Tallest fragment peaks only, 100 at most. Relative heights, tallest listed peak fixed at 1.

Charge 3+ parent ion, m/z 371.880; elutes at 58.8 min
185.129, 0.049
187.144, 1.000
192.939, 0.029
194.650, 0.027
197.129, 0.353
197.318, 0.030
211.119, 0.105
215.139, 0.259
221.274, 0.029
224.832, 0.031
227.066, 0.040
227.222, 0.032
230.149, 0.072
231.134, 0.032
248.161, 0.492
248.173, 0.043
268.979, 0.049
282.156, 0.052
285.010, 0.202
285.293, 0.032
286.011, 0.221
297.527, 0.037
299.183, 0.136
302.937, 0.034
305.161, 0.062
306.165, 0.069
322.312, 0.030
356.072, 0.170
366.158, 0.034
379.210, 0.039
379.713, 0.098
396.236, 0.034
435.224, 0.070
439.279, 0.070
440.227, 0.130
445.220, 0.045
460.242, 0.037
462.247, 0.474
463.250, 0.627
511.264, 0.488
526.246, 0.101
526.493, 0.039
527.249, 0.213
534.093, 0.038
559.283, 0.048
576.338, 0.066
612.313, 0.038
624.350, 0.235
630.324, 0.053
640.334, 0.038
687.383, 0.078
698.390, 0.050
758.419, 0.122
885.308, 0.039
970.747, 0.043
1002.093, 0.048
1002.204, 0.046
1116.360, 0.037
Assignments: 248.161 -> y2; 215.139 -> a2; 758.419 -> y7; 379.713 -> y7²⁺; 687.383 -> y6; 230.149 -> y2-H2O; 460.242 -> y4; 231.134 -> y2-NH3
Likeliest peptide: ELLAARPDTK, 90%
Modified residues: none
Molecular formula: C48H84N14O16
Calculated monoisotopic mass: 1112.6190 Da
Backbone bonds with an ion: 4 of 9
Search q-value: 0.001
Protein: Lipid-A-disaccharide synthase (lpxB, Q8KFP2)
Location: 26-35
Taxon: Chlorobaculum tepidum
Neutral mass: 1112.618 Da
Stretches of unproven order: E1-L3, A5-R6, P7-D8, T9-K10

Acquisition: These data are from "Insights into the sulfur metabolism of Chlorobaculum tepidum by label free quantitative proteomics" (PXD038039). Organism of origin: Chlorobaculum tepidum TLS. Digestion of the proteins employed trypsin. The peptide ions were fragmented by HCD.